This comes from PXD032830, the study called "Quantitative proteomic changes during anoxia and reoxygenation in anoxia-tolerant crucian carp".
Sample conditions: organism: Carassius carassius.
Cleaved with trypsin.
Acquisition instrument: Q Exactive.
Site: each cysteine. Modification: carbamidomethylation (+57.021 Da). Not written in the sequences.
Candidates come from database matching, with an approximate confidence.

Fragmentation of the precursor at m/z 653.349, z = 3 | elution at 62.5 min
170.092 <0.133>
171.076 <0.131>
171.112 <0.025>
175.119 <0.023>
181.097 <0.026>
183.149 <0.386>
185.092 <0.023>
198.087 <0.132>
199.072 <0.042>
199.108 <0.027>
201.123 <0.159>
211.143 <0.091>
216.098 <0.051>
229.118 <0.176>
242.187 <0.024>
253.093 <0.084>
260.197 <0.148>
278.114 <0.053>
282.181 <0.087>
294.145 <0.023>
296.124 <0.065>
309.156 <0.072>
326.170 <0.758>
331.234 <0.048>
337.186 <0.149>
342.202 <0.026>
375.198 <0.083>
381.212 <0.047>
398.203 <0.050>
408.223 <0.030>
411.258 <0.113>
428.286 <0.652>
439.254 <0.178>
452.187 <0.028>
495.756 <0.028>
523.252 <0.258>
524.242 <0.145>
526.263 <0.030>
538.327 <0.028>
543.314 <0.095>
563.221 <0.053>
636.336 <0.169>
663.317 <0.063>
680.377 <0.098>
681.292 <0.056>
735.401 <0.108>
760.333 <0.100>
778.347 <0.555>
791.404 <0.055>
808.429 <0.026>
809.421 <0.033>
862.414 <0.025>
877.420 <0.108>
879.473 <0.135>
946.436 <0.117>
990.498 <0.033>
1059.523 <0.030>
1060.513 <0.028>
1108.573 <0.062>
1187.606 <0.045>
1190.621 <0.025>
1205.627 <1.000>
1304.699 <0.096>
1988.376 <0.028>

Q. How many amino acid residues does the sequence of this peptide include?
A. Its length is 18 residues.

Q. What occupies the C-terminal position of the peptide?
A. Lysine (K)

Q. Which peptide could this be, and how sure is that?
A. QSPIDIVPTQAQHDPALK (0.99)

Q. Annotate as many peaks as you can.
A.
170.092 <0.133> [?]
171.076 <0.131> [?]
171.112 <0.025> [internal PT-CO]
175.119 <0.023> [?]
181.097 <0.026> [internal PT-H2O]
183.149 <0.386> [internal PI-CO]
185.092 <0.023> [internal SP]
198.087 <0.132> [b2-H2O]
199.072 <0.042> [b2-NH3]
199.108 <0.027> [internal PT]
201.123 <0.159> [internal ID-CO]
211.143 <0.091> [internal PI]
216.098 <0.051> [b2]
229.118 <0.176> [internal ID]
242.187 <0.024> [y2-H2O]
253.093 <0.084> [internal HD]
260.197 <0.148> [y2]
278.114 <0.053> [?]
282.181 <0.087> [internal PAL]
294.145 <0.023> [?]
296.124 <0.065> [b3-NH3]
309.156 <0.072> [?]
326.170 <0.758> [internal PID]
331.234 <0.048> [y3]
337.186 <0.149> [?]
342.202 <0.026> [internal IDI]
375.198 <0.083> [?]
381.212 <0.047> [?]
398.203 <0.050> [internal PTQA]
408.223 <0.030> [b4-H2O]
411.258 <0.113> [y4-NH3]
428.286 <0.652> [y4]
439.254 <0.178> [internal PIDI]
452.187 <0.028> [internal AQHD]
495.756 <0.028> [y9-NH3^2]
523.252 <0.258> [b5-H2O]
524.242 <0.145> [?]
526.263 <0.030> [internal PTQAQ]
538.327 <0.028> [internal PIDIV]
543.314 <0.095> [y5]
563.221 <0.053> [?]
636.336 <0.169> [b6-H2O]
663.317 <0.063> [internal PTQAQH]
680.377 <0.098> [y6]
681.292 <0.056> [?]
735.401 <0.108> [b7-H2O]
760.333 <0.100> [?]
778.347 <0.555> [?]
791.404 <0.055> [y7-NH3]
808.429 <0.026> [y7]
809.421 <0.033> [?]
862.414 <0.025> [?]
877.420 <0.108> [?]
879.473 <0.135> [y8]
946.436 <0.117> [?]
990.498 <0.033> [y9-NH3]
1059.523 <0.030> [?]
1060.513 <0.028> [?]
1108.573 <0.062> [y10]
1187.606 <0.045> [?]
1190.621 <0.025> [?]
1205.627 <1.000> [y11]
1304.699 <0.096> [y12]
1988.376 <0.028> [?]

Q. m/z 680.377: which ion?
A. m/z 680.377 is due to y6, that is, the last 6 residues (HDPALK), charge 1+.

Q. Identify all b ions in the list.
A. b2.